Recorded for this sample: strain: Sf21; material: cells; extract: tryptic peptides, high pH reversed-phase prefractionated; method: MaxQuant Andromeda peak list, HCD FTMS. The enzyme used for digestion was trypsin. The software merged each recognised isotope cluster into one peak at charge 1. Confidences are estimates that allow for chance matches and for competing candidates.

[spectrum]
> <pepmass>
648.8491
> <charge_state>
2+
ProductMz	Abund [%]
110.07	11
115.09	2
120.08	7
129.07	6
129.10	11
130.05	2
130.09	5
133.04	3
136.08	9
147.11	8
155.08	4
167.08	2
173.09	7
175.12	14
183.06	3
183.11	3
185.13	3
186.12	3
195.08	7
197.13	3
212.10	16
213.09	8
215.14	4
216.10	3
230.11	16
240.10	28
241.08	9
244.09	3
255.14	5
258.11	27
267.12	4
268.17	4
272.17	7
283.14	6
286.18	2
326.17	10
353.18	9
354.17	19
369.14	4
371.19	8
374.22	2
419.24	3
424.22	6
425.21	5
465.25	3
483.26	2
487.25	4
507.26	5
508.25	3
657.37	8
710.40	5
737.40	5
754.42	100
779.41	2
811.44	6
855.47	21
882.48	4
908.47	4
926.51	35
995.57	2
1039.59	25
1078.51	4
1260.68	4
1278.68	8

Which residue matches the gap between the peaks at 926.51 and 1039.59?
A residue mass of 113.08, that of leucine or isoleucine (L/I), matches the observed gap of 113.08.

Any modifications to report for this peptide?
No, there is none to report.

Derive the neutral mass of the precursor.
Take the m/z, subtract 1.00728, multiply what remains by 2, and you get 1295.684 Da.

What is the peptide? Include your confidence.
QEIATPGLNTPR
Est. probability: 0.99

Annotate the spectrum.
{"175.12": "y1", "272.17": "y2", "657.37": "y6", "754.42": "y7", "855.47": "y8", "926.51": "y9", "1039.59": "y10", "258.11": "b2", "371.19": "b3", "255.14": "y2-NH3", "737.40": "y7-NH3", "240.10": "b2-H2O", "241.08": "b2-NH3", "353.18": "b3-H2O", "354.17": "b3-NH3", "424.22": "b4-H2O", "425.21": "b4-NH3", "230.11": "a2", "155.08": "PG internal", "173.09": "AT internal", "185.13": "IA internal", "216.10": "NT internal", "268.17": "PGL internal", "286.18": "IAT internal", "483.26": "PGLNT internal"}

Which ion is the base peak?
The peak at m/z 754.42 comes from y7, that is, the last 7 residues (PGLNTPR), charge 1+.